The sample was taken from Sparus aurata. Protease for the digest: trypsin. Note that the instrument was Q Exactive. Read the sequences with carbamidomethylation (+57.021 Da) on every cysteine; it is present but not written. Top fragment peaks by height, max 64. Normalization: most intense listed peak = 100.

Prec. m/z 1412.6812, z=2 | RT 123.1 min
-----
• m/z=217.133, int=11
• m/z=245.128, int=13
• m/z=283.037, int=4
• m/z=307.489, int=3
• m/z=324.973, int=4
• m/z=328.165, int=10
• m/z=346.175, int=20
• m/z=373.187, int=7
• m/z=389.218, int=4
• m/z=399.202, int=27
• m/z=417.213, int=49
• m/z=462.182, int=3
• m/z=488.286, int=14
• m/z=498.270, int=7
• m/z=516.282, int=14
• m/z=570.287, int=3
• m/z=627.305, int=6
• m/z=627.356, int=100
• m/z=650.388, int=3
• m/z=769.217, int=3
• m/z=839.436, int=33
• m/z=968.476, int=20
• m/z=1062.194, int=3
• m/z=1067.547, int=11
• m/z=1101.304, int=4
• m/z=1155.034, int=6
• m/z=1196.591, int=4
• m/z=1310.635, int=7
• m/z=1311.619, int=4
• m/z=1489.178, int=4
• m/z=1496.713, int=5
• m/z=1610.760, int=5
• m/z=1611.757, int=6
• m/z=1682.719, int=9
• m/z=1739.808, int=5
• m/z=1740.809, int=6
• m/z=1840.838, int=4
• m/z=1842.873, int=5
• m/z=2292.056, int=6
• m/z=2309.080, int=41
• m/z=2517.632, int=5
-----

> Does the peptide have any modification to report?
No, nothing to report.

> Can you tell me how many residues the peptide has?
Residue count: 25.

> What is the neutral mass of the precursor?
Computed: 2823.348 Da. Method: (m/z − 1.00728) × 2.

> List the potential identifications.
PFTAVPSGNLTENWNEVEPDPNQLR
Confidence: almost certain
Alternatives: none in contention

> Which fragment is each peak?
217.133 a2 | 245.128 b2 | 328.165 b3-18 | 346.175 b3 | 389.218 a4 | 399.202 b4-18 | 417.213 b4 | 488.286 a5 | 498.270 b5-18 | 516.282 b5 | 570.287 internal PSGNLT | 627.356 y5 | 839.436 y7 | 968.476 y8 | 1067.547 y9 | 1155.034 y20^2+ | 1196.591 y10 | 1310.635 y11 | 1311.619 b13-17 | 1496.713 y12 | 1610.760 y13 | 1611.757 y13 iso1 | 1739.808 y14 | 1740.809 y14 iso1 | 1840.838 y15 | 2292.056 y20-17 | 2309.080 y20

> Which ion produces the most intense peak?
It is y5 at m/z 627.356: the last 5 residues (PNQLR), charge 1+.

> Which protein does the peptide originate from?
Homogentisate 1,2-dioxygenase (HGD, A0A671WHY1), residues 67 to 91.

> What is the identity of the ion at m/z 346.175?
The m/z 346.175 peak is b3, meaning the first 3 residues (PFT), charge 1+.

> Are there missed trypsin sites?
The peptide contains none.